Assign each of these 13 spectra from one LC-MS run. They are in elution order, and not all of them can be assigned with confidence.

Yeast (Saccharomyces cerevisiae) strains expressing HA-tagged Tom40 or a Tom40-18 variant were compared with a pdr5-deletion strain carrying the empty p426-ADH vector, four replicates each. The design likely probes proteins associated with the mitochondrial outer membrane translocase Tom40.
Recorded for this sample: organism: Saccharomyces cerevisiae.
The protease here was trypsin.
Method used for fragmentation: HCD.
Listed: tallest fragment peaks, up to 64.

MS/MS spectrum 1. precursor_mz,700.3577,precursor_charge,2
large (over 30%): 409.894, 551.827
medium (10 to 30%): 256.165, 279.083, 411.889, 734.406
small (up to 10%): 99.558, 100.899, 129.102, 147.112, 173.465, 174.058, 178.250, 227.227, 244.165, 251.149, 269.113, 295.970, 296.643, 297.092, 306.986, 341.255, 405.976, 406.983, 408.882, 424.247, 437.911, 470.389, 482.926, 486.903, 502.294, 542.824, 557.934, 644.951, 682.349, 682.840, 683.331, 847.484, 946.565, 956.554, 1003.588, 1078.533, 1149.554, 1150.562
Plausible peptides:
1) LHATTDEEVKEK, good, 90%
Modifications: none
Molecular formula: C59H98N16O23
Monoisotopic mass: 1398.6991 Da
Share of listed intensity explained: 9%
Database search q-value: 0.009
Precursor neutral mass: 1398.701 Da
Labelled peaks: 251.149 = b2; 1150.562 = y10 M+1; 1078.533 = y9; 129.102 = y1-H2O; 1149.554 = y10; 147.112 = y1

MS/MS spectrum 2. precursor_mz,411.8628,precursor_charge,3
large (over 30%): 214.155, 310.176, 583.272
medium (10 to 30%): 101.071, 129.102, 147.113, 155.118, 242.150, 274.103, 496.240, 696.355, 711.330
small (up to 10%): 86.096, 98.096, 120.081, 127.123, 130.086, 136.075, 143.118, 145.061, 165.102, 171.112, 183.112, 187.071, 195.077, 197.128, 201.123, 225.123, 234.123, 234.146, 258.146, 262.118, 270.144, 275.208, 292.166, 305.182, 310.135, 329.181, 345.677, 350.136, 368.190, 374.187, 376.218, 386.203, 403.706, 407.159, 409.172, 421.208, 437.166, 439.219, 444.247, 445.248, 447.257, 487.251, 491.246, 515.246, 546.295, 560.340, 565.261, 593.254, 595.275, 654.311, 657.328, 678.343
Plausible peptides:
1) EENAHLETYK, tentative, 50%
2) EENAHLTEYK, speculative, 10%
3) something unlisted, tentative, 40%
The order of two neighbouring residues is in doubt.
Precursor neutral mass: 1232.567 Da
Labelled peaks for the leading candidate: 310.176 = y2; 147.113 = y1; 129.102 = y1-H2O; 86.096 = immonium L/I; 136.075 = immonium Y; 130.086 = y1-NH3; 292.166 = y2-H2O; 262.118 = y4-NH3²⁺

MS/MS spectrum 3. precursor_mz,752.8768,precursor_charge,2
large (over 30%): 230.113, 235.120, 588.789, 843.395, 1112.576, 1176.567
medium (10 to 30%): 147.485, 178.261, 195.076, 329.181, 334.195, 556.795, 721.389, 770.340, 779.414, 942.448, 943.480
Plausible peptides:
1) TQVPHVYTM(ox)SPTK, good, 90%
Modifications: oxidation on M9
Molecular formula: C66H105N17O21S
Monoisotopic mass: 1503.7392 Da
Share of listed intensity explained: 69%
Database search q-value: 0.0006
Precursor neutral mass: 1503.739 Da
Labelled peaks: 230.113 = b2; 588.789 = y10²⁺; 1176.567 = y10; 1112.576 = y10-CH4SO; 235.120 = int PH; 843.395 = y7; 942.448 = y8; 329.181 = b3

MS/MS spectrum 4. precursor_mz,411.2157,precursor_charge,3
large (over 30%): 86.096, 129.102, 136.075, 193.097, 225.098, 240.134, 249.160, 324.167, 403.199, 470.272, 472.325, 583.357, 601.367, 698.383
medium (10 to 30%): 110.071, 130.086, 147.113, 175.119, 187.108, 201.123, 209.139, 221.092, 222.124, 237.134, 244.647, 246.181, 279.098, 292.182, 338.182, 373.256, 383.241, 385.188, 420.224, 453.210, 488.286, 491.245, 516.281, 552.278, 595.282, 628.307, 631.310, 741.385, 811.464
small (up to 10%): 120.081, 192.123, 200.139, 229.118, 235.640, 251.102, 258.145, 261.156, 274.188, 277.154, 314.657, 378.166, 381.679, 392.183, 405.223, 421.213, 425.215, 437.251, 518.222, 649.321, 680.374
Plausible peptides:
1) LYDVIHTENK, firm, 99%
Modifications: none
Molecular formula: C55H86N14O18
Monoisotopic mass: 1230.6245 Da
Share of listed intensity explained: 30%
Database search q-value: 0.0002
Precursor neutral mass: 1230.625 Da
Labelled peaks: 136.075 = immonium Y; 129.102 = y1-H2O; 86.096 = immonium L/I; 249.160 = a2; 628.307 = y5; 110.071 = immonium H; 147.113 = y1; 130.086 = y1-NH3; 491.245 = b4; 741.385 = b6; 392.183 = b3; 261.156 = y2; 314.657 = y5²⁺; 277.154 = b2; 378.166 = int YDV

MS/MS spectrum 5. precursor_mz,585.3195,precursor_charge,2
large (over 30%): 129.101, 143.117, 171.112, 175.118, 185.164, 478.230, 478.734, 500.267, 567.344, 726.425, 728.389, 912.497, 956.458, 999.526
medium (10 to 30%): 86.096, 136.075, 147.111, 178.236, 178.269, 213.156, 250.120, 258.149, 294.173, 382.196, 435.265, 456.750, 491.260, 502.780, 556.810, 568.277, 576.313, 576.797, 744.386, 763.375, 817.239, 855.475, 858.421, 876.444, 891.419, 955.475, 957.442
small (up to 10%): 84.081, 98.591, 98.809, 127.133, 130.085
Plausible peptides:
1) GLSGEYKFLR, firm, 99%
Modifications: none
Molecular formula: C54H84N14O15
Monoisotopic mass: 1168.6241 Da
Share of listed intensity explained: 51%
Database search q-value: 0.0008
Precursor neutral mass: 1168.624 Da
Labelled peaks: 999.526 = y8; 500.267 = y8²⁺; 143.117 = a2; 726.425 = y5; 912.497 = y7; 171.112 = b2; 478.230 = int GEYK; 175.118 = y1; 136.075 = immonium Y; 435.265 = y3; 456.750 = y7²⁺; 86.096 = immonium L/I; 491.260 = y8-H2O²⁺; 576.313 = prec-H2O²⁺; 568.277 = int EYKF; 576.797 = prec-NH3²⁺; 855.475 = y6; 556.810 = y9²⁺; 258.149 = b3; 84.081 = immonium K-NH3

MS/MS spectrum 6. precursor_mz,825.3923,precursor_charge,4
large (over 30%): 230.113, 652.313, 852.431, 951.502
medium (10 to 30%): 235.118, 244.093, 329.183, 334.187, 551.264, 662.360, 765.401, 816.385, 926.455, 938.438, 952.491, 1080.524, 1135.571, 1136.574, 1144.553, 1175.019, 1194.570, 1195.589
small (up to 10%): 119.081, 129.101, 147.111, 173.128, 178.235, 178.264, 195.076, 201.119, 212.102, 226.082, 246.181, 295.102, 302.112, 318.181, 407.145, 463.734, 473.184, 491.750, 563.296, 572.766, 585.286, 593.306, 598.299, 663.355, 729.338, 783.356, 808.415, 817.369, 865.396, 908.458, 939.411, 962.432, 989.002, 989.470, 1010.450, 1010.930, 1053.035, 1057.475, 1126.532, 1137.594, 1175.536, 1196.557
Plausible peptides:
1) TQVPHVYTMSPTKEEM[+15.9949]TQNEVSITC[+71.0371]MVK, good, 90%
Precursor neutral mass: 3297.540 Da
Labelled peaks: 852.431 = y7; 230.113 = b2; 951.502 = y8; 652.313 = y5; 1194.570 = y10; 235.118 = int PH; 765.401 = y6; 1144.553 = b10; 662.360 = b6; 551.264 = y4; 329.183 = b3; 1080.524 = y9; 938.438 = b16²⁺; 244.093 = int NE; 926.455 = b8; 816.385 = b21³⁺; 334.187 = int VPH; 783.356 = b20³⁺; 147.111 = y1; 1126.532 = b10-H2O; 908.458 = b8-H2O; 226.082 = int NE-H2O; 808.415 = b7-NH3; 463.734 = b8²⁺; 563.296 = b5; 572.766 = b10²⁺; 729.338 = int PHVYTM; 598.299 = int PHVYT; 212.102 = b2-H2O; 246.181 = y2; 585.286 = int PTKEE; 129.101 = y1-H2O

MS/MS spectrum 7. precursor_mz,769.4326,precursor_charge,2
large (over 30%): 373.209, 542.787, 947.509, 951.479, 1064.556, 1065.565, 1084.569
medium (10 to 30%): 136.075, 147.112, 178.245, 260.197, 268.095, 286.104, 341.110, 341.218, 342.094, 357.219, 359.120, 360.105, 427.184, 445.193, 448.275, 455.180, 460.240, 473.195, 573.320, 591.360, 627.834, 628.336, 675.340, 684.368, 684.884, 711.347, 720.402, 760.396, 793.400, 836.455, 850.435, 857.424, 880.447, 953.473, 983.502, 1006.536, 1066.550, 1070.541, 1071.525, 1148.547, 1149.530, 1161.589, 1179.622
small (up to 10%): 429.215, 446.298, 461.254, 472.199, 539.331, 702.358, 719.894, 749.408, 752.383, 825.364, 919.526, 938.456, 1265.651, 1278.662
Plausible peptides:
1) VALGIHGSDIESVLK, firm, 99%
Modifications: none
Molecular formula: C68H116N18O22
Monoisotopic mass: 1536.8512 Da
Share of listed intensity explained: 28%
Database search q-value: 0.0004
Precursor neutral mass: 1536.851 Da
Labelled peaks: 1084.569 = y10; 947.509 = y9; 542.787 = y10²⁺; 341.218 = b4; 147.112 = y1; 1161.589 = b12-H2O; 260.197 = y2; 684.368 = y13²⁺; 1066.550 = y10-H2O; 591.360 = b6; 445.193 = int SDIE; 720.402 = y14²⁺ M+1; 850.435 = b9; 627.834 = y12²⁺; 1179.622 = b12; 1278.662 = b13; 446.298 = y4; 719.894 = y14²⁺

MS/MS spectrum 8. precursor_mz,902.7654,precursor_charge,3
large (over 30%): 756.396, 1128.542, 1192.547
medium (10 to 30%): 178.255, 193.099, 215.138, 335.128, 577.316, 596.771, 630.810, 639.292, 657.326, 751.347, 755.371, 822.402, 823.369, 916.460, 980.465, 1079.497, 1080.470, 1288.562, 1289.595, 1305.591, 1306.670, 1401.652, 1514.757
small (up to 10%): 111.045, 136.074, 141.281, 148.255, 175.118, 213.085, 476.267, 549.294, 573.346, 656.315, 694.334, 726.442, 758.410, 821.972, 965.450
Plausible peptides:
1) ITSQASSAEHEFLIPDSASWQM(ox)VR, good, 90%
Modifications: oxidation on M22
Molecular formula: C117H180N32O40S
Monoisotopic mass: 2705.2755 Da
Share of listed intensity explained: 55%
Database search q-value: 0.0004
Precursor neutral mass: 2705.274 Da
Labelled peaks: 1192.547 = y10; 1128.542 = y10-CH4SO; 657.326 = b7-H2O; 1401.652 = b13; 1288.562 = b12; 596.771 = y10²⁺; 980.465 = y8; 1514.757 = b14; 916.460 = y15²⁺; 215.138 = b2; 1079.497 = b20²⁺; 822.402 = y6; 175.118 = y1; 213.085 = int PD

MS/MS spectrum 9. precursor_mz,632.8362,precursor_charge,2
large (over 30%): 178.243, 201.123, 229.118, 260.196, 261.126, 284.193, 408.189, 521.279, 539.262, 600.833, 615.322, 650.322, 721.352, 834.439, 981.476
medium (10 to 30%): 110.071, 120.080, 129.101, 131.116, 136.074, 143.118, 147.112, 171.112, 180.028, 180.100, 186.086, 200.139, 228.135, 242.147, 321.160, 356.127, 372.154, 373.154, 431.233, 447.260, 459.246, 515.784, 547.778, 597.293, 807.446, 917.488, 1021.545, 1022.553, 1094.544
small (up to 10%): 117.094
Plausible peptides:
1) GLLM[+15.9949]LAELSC[+71.0371]K, good, 90%
Precursor neutral mass: 1263.658 Da
Labelled peaks: 834.439 = y7; 721.352 = y6; 521.279 = y4; 408.189 = y3; 981.476 = y8; 650.322 = y5; 284.193 = b3; 261.126 = int LM[+15.9949]; 539.262 = y9-NH3²⁺; 201.123 = int LS; 600.833 = prec-CH4SO²⁺; 321.160 = y2; 171.112 = b2; 129.101 = y1-H2O; 547.778 = y9²⁺; 147.112 = y1; 431.233 = b4; 515.784 = y9-CH4SO²⁺; 143.118 = a2; 1094.544 = y9

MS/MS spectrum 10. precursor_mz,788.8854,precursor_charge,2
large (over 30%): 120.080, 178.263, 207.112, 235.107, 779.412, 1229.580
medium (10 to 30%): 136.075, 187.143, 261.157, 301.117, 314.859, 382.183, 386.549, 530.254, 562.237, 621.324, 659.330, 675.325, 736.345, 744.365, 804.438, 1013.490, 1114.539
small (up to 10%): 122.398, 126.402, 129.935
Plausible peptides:
1) SFLDTSFFQELSR, good, 90%
Modifications: none
Molecular formula: C72H105N17O23
Monoisotopic mass: 1575.7569 Da
Share of listed intensity explained: 55%
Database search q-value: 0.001
Precursor neutral mass: 1575.756 Da
Labelled peaks: 120.080 = immonium F; 235.107 = b2; 207.112 = a2; 1229.580 = y10; 779.412 = y6; 1114.539 = y9; 1013.490 = y8; 261.157 = int FL

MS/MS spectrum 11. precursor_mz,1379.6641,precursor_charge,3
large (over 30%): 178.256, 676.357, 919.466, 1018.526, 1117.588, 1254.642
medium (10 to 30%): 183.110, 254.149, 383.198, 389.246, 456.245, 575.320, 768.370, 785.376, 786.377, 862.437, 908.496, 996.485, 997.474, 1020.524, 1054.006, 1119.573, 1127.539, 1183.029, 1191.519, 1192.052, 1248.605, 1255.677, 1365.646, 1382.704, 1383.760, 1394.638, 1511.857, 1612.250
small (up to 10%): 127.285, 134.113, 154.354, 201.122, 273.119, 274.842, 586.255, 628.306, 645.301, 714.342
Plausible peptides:
1) ISATTGNSALFSSLEYLQFDSTEYEQHVVGWTGEITR, good, 90%
Modifications: none
Molecular formula: C184H274N46O63
Monoisotopic mass: 4135.9651 Da
Share of listed intensity explained: 66%
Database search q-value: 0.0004
Precursor neutral mass: 4135.970 Da
Labelled peaks: 919.466 = y8; 1018.526 = y9; 1254.642 = y11; 1117.588 = y10; 676.357 = y6; 1382.704 = y12; 996.485 = y17²⁺; 254.149 = b3-H2O; 575.320 = y5; 1127.539 = y19²⁺; 1183.029 = y20-NH3²⁺; 862.437 = y7; 786.377 = b9-NH3; 1054.006 = y18²⁺; 183.110 = b2-H2O; 389.246 = y3; 785.376 = b9-H2O; 456.245 = b5-H2O; 714.342 = b8-H2O; 273.119 = int TGN; 201.122 = b2; 628.306 = b7-NH3

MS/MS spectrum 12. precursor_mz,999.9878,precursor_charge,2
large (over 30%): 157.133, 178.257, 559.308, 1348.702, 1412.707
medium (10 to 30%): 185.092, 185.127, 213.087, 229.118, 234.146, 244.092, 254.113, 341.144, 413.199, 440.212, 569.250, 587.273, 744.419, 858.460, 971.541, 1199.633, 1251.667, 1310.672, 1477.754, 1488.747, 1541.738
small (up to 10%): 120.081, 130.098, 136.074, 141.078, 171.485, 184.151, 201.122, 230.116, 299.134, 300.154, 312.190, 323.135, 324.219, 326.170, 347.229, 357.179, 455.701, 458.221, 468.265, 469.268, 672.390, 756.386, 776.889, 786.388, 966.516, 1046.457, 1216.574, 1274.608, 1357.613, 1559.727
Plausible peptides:
1) SPSSVEPVADMLM(ox)GLFFR, good, 85%
2) SPSSVEPVADM(ox)LMGLFFR, speculative, 5%
Same sequence; the site is what is uncertain.
Modifications: oxidation on M13
Molecular formula: C89H139N21O27S2
Monoisotopic mass: 1997.9591 Da
Share of listed intensity explained: 33%
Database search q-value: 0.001
Precursor neutral mass: 1997.961 Da
Labelled peaks for the leading candidate: 1348.702 = y12-CH4SO; 1412.707 = y12; 1541.738 = y13; 341.144 = b4-H2O; 569.250 = b6-H2O; 440.212 = b5-H2O; 185.092 = b2; 587.273 = b6; 413.199 = int SVEP; 254.113 = b3-H2O; 1216.574 = y10; 966.516 = y8-CH4SO; 786.388 = y6; 326.170 = int VEP; 458.221 = b5; 120.081 = immonium F
Apparently also in the isolation window: AIDSSQTAGYHVDLTIQDLLDAIPDISK, charge 3, m/z 1000.51; its peaks: 185.127 = b2; 300.154 = b3; 347.229 = y3; 559.308 = y5; 672.390 = y6; 1559.727 = b15

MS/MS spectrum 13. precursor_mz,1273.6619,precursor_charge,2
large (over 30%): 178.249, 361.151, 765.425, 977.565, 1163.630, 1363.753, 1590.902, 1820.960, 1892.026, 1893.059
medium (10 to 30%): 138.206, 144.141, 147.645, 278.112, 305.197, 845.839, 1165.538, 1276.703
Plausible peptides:
1) NYTYLATENISLADLVAASIFTR, good, 90%
Modifications: none
Molecular formula: C115H180N28O37
Monoisotopic mass: 2545.3064 Da
Share of listed intensity explained: 67%
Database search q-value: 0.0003
Precursor neutral mass: 2545.309 Da
Labelled peaks: 1363.753 = y13; 361.151 = b3-H2O; 1820.960 = y17; 1892.026 = y18; 1163.630 = y11; 977.565 = y9; 765.425 = y7; 1590.902 = y15; 1276.703 = y12; 1165.538 = b10-H2O; 278.112 = b2